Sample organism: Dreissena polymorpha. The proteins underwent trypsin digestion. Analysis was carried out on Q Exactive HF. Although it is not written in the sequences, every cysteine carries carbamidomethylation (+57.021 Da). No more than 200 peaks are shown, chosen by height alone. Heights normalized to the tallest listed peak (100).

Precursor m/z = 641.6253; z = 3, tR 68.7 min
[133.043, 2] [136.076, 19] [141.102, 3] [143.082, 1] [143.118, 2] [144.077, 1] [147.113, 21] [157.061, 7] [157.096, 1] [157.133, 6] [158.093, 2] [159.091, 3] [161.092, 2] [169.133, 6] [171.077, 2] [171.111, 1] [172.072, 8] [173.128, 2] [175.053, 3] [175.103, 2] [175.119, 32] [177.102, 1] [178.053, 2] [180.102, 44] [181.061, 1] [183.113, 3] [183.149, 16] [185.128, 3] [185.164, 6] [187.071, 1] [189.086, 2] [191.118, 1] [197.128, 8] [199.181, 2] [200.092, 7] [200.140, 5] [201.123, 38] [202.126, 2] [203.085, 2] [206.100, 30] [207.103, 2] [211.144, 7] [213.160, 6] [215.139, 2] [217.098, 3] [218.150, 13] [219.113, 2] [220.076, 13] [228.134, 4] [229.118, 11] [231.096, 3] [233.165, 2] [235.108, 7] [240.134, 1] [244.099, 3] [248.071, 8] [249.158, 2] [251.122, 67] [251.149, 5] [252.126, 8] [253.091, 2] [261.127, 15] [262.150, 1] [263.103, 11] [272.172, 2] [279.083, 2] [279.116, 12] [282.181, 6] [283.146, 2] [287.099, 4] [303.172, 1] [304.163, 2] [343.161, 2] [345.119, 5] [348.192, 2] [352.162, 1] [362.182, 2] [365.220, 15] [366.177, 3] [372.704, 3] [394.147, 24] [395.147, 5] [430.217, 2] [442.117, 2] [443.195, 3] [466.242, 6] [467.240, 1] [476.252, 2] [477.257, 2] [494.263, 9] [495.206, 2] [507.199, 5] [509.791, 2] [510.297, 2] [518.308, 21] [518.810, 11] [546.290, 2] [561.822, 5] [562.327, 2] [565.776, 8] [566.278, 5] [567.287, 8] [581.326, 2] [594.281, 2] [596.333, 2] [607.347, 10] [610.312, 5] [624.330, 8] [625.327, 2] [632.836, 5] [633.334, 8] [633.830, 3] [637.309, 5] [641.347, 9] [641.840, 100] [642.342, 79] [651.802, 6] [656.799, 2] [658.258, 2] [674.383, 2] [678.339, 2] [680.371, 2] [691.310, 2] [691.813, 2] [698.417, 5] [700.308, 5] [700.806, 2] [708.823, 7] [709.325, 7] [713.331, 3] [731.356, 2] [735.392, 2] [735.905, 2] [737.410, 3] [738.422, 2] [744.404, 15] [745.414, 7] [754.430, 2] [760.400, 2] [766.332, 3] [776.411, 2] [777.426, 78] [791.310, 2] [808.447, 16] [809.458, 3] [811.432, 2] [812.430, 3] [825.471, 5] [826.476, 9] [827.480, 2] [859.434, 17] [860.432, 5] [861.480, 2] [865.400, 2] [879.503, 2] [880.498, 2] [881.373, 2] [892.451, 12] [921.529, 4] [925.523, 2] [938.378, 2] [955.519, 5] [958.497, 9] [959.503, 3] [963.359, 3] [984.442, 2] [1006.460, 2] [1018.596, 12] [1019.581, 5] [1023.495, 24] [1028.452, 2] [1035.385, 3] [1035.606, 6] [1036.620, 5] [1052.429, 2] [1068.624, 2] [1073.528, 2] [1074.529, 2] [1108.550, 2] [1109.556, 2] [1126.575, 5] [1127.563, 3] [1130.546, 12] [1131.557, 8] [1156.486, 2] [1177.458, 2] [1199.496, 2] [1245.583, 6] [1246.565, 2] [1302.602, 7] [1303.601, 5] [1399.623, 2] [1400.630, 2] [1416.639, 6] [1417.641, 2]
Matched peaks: y1 +K at 147.113; y2 +A at 218.150; y3 +F at 365.220; y3 2+ at 183.113; y4 +E at 494.263; y5 +L at 607.347; y6 +H at 744.404; y6 2+ at 372.704; y7 +D at 859.434; y7 2+ at 430.217; y8 +V at 958.497; y9 +D at 1073.528; y10 +G at 1130.546; y10 2+ at 565.776; y11 +D at 1245.583; y12 +G at 1302.602; y12 2+ at 651.802; y13 +N at 1416.639; y13 2+ at 708.823; b2 +MF at 279.116; b3 +D at 394.147; y2-H2O at 200.140; y2-NH3 at 201.123; y3-NH3 at 348.192; y4-H2O at 476.252; y13-NH3 at 1399.623; y13-NH3 2+ at 700.308; a2 at 251.122; int. NGD at 287.099; int. DIN at 343.161; int. VDH at 352.162; int. DHL at 366.177; y2-NH3 13C at 202.126; a2 13C at 252.126; b3 13C at 395.147; y10 2+ 13C at 566.278; y13-NH3 2+ 13C at 700.806; y13 2+ 13C at 709.325; y7 13C at 860.432; y8 13C at 959.503; y9 13C at 1074.529; y10 13C at 1131.557; y12 13C at 1303.601; y13-NH3 13C at 1400.630; y13 13C at 1417.641
Sequences that fit:
#1 MFDINGDGDVDHLEFAK [near certain, 99%]
Mods: none
Chemical formula: C84H123N21O29S
Mass error: +1.3 ppm
Intensity explained: 29%
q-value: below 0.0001
Protein: EF-hand domain-containing protein (DPMN_027016, A0A9D4LSB1)
Protein positions: 282-298
Observed mass: 1921.854 Da
Order not shown by the fragments: M1-F2